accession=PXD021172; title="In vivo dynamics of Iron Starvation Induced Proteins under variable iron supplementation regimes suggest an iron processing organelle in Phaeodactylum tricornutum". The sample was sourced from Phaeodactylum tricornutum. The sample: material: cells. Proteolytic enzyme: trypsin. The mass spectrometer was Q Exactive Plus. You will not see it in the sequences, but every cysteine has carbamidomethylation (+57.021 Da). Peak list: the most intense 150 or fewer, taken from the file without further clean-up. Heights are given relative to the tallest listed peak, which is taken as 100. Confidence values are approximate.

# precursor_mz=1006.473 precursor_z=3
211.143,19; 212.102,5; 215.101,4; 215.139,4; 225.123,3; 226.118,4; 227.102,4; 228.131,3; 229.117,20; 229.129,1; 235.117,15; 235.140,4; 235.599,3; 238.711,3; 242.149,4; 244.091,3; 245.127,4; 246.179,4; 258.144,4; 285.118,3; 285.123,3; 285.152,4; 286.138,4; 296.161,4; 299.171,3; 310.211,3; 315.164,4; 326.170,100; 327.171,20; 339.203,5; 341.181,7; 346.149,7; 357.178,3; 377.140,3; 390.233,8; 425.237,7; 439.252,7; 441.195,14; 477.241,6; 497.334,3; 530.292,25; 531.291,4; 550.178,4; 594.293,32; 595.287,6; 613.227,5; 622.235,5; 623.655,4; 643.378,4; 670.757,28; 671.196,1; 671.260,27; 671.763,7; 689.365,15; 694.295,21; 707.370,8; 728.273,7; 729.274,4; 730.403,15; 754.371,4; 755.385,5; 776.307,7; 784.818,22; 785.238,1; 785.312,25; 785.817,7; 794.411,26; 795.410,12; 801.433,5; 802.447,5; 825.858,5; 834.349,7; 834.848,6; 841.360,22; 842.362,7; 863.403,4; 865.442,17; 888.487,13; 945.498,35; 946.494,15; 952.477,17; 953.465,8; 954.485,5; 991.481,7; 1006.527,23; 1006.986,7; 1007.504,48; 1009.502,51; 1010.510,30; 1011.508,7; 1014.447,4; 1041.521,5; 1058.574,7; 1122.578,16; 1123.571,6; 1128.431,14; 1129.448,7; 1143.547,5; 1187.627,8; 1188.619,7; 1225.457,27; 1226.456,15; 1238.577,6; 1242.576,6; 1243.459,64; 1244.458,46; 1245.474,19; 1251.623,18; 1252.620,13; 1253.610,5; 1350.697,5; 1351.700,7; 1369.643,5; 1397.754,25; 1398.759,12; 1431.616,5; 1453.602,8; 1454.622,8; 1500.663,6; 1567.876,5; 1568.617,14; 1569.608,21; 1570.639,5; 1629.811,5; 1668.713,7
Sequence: HPELGCFGDDDPIDVVEIGSASLGM(+15.99)GSVK
Conf.: high, 99%
Also possible: none in contention
Modifications: oxidation on M25; Intensity explained: 69%; Bond coverage: 21 of 28; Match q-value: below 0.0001; Protein: inorganic diphosphatase (PTTT1_LOCUS15833, A0A8J9S6N0); Location: 57-85; Taxon: Phaeodactylum tricornutum; Measured neutral mass: 3016.397 Da; Order taken from the database: H1-P2, E3-L4, G8-D10, G24-M25, G26-S27, V28-K29
Peak annotations: 246.179 is y(2), 390.233 is y(4), 594.293 is y(6), 707.370 is y(7), 794.411 is y(8), 865.442 is y(9), 952.477 is y(10), 1009.502 is y(11), 1122.578 is y(12), 1251.623 is y(13), 1350.697 is y(14), 945.498 is y(19)^2, 1242.576 is y(24)^2, 235.117 is b(2), 477.241 is b(4), 694.295 is b(6), 841.360 is b(7), 1128.431 is b(10), 1243.459 is b(11), 622.235 is b(11)^2, 670.757 is b(12)^2, 1453.602 is b(13), 1568.617 is b(14), 784.818 is b(14)^2, 834.349 is b(15)^2, 530.292 is y(6)-CH4SO, 643.378 is y(7)-CH4SO, 689.365 is y(7)-H2O, 730.403 is y(8)-CH4SO, 991.481 is y(11)-H2O, 1058.574 is y(12)-CH4SO, 1187.627 is y(13)-CH4SO, 346.149 is b(3)-H2O, 1225.457 is b(11)-H2O, 613.227 is b(11)-H2O^2, 211.143 is internal PI, 215.101 is internal DV, 227.102 is internal PE, 229.117 is internal ID, 258.144 is internal IGS, 326.170 is internal DPI, 425.237 is internal PIDV, 441.195 is internal DDPI, 327.171 is internal DPI 13C, 531.291 is y(6)-CH4SO 13C, 671.260 is b(12)^2 13C, 671.763 is b(12)^2 13C2, 795.410 is y(8) 13C, 834.848 is b(15)^2 13C, 842.362 is b(7) 13C, 1010.510 is y(11) 13C, 1011.508 is y(11) 13C2, 1123.571 is y(12) 13C, 1226.456 is b(11)-H2O 13C, 1244.458 is b(11) 13C, 1252.620 is y(13) 13C, 1351.700 is y(14) 13C, 1569.608 is b(14) 13C